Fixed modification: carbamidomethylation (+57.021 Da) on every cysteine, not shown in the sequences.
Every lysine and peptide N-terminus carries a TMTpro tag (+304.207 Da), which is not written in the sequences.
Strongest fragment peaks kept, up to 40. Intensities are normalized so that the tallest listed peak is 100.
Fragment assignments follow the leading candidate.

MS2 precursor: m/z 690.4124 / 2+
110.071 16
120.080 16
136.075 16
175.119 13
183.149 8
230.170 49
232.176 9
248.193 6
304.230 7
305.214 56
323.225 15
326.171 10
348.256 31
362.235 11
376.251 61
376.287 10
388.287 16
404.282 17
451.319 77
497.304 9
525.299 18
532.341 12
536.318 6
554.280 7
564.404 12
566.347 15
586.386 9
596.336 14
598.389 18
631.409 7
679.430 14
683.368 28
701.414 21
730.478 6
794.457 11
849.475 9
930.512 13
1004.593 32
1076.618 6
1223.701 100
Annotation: 120.080 -> immonium F; 136.075 -> immonium Y; 305.214 -> intact tag; 362.235 -> b(1); 451.319 -> y(1); 497.304 -> a(2); 525.299 -> b(2); 596.336 -> b(3); 598.389 -> y(2); 683.368 -> b(4)
Peptide call: GYASVFK
Confidence: firm, 99%
PTMs: only the fixed ones; Molecular formula: C53[13C]14H104N10[15N]4O16; Calculated monoisotopic mass: 1378.8106 Da; Precursor error: -0.2 ppm; Share of listed intensity explained: 33%; Backbone bonds with an ion: 6 of 6; Protein match: SOSS complex subunit B1 (Nabp2, Q8R2Y9); Organism: Mus musculus; Neutral mass: 1378.810 Da
Apparently also in the isolation window: APLDLDK (2+), giving 566.347 -> y(2); 586.386 -> b(3); 679.430 -> y(3); 701.414 -> b(4); 794.457 -> y(4); 1004.593 -> y(6)

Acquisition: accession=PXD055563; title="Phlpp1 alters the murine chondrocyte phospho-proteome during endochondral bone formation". Source organism: Mus musculus. Sample details: material: chondrocytes; extract: total protein (unenriched); fraction: 05. Protein cleavage by trypsin. MS used: Orbitrap Fusion Lumos.